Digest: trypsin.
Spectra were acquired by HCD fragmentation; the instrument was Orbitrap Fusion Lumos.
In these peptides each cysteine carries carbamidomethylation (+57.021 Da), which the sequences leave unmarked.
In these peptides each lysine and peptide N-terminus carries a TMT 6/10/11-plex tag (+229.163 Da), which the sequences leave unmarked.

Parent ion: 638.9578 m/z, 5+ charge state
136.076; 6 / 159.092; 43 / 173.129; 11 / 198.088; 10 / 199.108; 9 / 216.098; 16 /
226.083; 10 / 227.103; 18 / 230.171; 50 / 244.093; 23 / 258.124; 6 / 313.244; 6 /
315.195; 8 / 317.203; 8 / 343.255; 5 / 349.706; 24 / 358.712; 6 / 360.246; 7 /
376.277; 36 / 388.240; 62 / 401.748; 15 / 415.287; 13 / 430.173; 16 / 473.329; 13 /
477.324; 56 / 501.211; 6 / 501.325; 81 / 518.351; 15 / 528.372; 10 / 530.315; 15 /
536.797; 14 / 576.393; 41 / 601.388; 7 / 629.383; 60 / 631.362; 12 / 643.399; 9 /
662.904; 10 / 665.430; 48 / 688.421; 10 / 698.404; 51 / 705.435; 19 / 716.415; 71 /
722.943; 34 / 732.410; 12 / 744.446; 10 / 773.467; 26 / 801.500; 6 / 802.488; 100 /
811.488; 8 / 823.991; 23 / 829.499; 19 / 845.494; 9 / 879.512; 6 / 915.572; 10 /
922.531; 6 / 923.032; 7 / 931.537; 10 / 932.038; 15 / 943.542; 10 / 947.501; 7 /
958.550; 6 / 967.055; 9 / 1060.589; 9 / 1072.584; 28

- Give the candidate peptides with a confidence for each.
  1) SALQSINEWASQTTDGKLPEVTK (confidence 99%)

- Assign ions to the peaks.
    376.277 y1 +K
  477.324 y2 +T
  576.393 y3 +V
  705.435 y4 +E
  802.488 y5 +P
  401.748 y5^2+
  915.572 y6 +L
  665.430 y8^2+ +GK
  722.943 y9^2+ +D
  773.467 y10^2+ +T
  823.991 y11^2+ +T
  931.537 y13^2+ +SQ
  967.055 y14^2+ +A
  317.203 b1 +S
  388.240 b2 +A
  501.325 b3 +L
  629.383 b4 +Q
  716.415 b5 +S
  829.499 b6 +I
  943.542 b7 +N
  1072.584 b8 +E
  879.512 y12-NH3^2+
  922.531 y13-H2O^2+
  958.550 y14-NH3^2+
  698.404 b5-H2O
  811.488 b6-H2O
  360.246 a2
  473.329 a3
  601.388 a4
  688.421 a5
  801.500 a6
  198.088 int(QS-H2O)
  199.108 int(PE-CO)
  216.098 int(QS)
  226.083 int(NE-H2O)
  227.103 int(PE)
  244.093 int(NE)
  258.124 int(WA)
  415.287 int(GK)
  430.173 int(NEW)
  501.211 int(NEWA)
  528.372 int(GKL)
  530.315 int(DGK)
  631.362 int(TDGK)
  643.399 int(DGKL)
  159.092 immonium W
  230.171 cleaved tag
  923.032 y13-H2O^2+ isotope
  932.038 y13^2+ isotope

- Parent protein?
  Serpin H1 (Serpinh1, Q9Z1W7), residues 167 to 189; the same sequence is also encoded elsewhere (other genes: 2).